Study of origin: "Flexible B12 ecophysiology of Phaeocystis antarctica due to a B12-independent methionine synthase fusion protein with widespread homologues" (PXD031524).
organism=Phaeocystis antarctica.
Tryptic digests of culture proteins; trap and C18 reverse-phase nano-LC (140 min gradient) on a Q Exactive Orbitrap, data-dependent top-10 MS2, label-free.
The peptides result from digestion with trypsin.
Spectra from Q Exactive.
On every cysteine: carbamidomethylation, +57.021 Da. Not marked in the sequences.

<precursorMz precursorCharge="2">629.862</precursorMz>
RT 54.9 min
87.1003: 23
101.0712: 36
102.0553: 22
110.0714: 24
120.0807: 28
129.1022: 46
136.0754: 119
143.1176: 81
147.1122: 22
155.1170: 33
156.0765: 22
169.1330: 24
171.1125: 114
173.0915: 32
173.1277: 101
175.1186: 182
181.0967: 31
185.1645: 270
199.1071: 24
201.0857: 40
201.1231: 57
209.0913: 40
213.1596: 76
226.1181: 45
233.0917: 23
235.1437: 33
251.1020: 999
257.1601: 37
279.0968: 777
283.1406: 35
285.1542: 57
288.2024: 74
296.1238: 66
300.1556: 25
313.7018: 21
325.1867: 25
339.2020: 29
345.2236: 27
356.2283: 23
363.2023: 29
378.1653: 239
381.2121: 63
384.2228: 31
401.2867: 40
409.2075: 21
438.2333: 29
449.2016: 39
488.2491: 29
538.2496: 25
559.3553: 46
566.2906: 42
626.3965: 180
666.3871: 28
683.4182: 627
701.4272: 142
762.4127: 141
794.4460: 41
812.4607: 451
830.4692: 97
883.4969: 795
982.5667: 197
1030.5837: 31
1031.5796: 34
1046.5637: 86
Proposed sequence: VIGGGLPVGAYAGK
Assignment confidence: 90%
Also possible: none
Formula: C58H95N15O16; Share of listed intensity explained: 13%; Bonds covered: 6 of 13; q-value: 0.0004; Species: Phaeocystis antarctica; Order not shown by the fragments: V1-I2, P7-V8, G9-A10, Y11-G13
What each peak is:
129.1022 → y1-H2O
136.0754 → Y immonium
147.1122 → y1
185.1645 → a2
213.1596 → b2
257.1601 → y3-H2O
356.2283 → a5
384.2228 → b5
438.2333 → y4
566.2906 → y6
762.4127 → y8
1046.5637 → y12
Probably mixed in: DYVAEGPQILR (2+, m/z 630.83): y1 175.1186, b2 279.0968, y2 288.2024, b3 378.1653, y3 401.2867, b4 449.2016, y5 626.3965, y6 683.4182, y7 812.4607, y8 883.4969, y9 982.5667